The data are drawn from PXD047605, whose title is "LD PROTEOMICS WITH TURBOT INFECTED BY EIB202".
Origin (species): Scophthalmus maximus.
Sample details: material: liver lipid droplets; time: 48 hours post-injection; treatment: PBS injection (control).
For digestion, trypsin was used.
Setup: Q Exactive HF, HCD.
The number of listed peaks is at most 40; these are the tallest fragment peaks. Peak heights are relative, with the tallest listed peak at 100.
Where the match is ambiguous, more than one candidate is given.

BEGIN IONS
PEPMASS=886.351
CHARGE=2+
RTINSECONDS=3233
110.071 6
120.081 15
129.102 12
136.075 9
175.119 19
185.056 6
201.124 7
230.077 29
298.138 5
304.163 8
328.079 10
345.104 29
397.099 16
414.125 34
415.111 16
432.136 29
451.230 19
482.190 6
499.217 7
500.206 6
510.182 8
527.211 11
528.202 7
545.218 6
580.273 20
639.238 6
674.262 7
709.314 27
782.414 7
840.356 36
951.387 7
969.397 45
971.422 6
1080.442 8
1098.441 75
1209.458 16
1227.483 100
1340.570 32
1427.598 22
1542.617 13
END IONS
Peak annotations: 175.119 = y(1) | 304.163 = y(2) | 451.230 = y(3) | 580.273 = y(4) | 709.314 = y(5) | 840.356 = y(6) | 969.397 = y(7) | 1098.441 = y(8) | 1227.483 = y(9) | 1340.570 = y(10) | 1427.598 = y(11) | 1542.617 = y(12) | 230.077 = b(2) | 345.104 = b(3) | 432.136 = b(4) | 545.218 = b(5) | 674.262 = b(6) | 951.387 = y(7)-H2O | 328.079 = b(3)-NH3 | 414.125 = b(4)-H2O | 415.111 = b(4)-NH3 | 527.211 = b(5)-H2O | 201.124 = internal SL | 120.081 = Imm-F
Top candidate: DNDSLEEEMEEFER (0.99)
PTMs: none | Elemental formula: C71H106N18O33S | Backbone bonds with an ion: 12 of 13 | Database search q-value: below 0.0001 | Residues the ladder does not order: D1-N2